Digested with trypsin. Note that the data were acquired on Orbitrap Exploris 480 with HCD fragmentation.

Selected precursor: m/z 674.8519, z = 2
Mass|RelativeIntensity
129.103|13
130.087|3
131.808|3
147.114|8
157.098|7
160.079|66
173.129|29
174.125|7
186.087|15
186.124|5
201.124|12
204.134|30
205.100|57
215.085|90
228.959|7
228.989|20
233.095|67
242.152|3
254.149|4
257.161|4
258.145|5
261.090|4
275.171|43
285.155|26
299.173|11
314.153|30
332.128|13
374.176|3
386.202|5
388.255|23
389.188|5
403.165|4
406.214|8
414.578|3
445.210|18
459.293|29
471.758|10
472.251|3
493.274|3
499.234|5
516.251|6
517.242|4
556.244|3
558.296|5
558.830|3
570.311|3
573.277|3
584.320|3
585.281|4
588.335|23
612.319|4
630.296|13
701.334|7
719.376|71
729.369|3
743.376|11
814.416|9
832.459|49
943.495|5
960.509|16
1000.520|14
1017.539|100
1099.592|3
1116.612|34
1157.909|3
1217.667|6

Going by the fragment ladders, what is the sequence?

The precursor ion (m/z 674.8519, charge 2+) has a neutral mass of 1347.689 Da.

Reading from the C-terminal end, the y series starts at water plus a proton (19.018):
y1 147.114: +128.096 = K
y2 204.134: +57.020 = G
y3 275.171: +71.037 = A
y4 388.255: +113.084 = L/I
y5 459.293: +71.038 = A
y6 588.335: +129.042 = E
y7 719.376: +131.041 = M
y8 832.459: +113.083 = L/I
y9 960.509: +128.050 = Q
y10 1017.539: +57.030 = G
y11 1116.612: +99.073 = V
y12 1217.667: +101.055 = T
From the last y ion to the whole peptide (MH+): 131.03 = M

b ions read from the N-terminal end; the starting point is a proton (1.007):
b2 233.095: +232.088 = perhaps M + T (order unknown)
b ion 389.188: +156.093 = perhaps R, or G + V (order unknown)
b ion 517.242: +128.054 = Q

So the match is MTVGQIMEAIAGK, and its mass works out to 1347.689 Da. Telling L from I takes more than these masses.

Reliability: confident, 99%
Explained peaks: [(129.103, "y1-H2O"), (130.087, "y1-NH3"), (147.114, "y1"), (157.098, "internal VG"), (173.129, "internal TV-CO"), (186.087, "internal GQ"), (186.124, "y2-H2O"), (201.124, "internal TV"), (204.134, "y2"), (205.100, "a2"), (215.085, "b2-H2O"), (233.095, "b2"), (242.152, "internal QI"), (257.161, "y3-H2O"), (258.145, "y3-NH3"), (261.090, "internal ME"), (275.171, "y3"), (285.155, "internal VGQ"), (299.173, "internal GQI"), (314.153, "b3-H2O"), (332.128, "internal MEA"), (374.176, "internal IME"), (386.202, "internal TVGQ"), (388.255, "y4"), (389.188, "b4"), (445.210, "internal IMEA"), (459.293, "y5"), (471.758, "y9-H2O^2"), (472.251, "y9-NH3^2"), (499.234, "b5-H2O"), (517.242, "b5"), (588.335, "y6"), (612.319, "b6-H2O"), (719.376, "y7"), (832.459, "y8"), (943.495, "y9-NH3"), (960.509, "y9"), (1000.520, "y10-NH3"), (1017.539, "y10"), (1099.592, "y11-NH3"), (1116.612, "y11"), (1217.667, "y12")]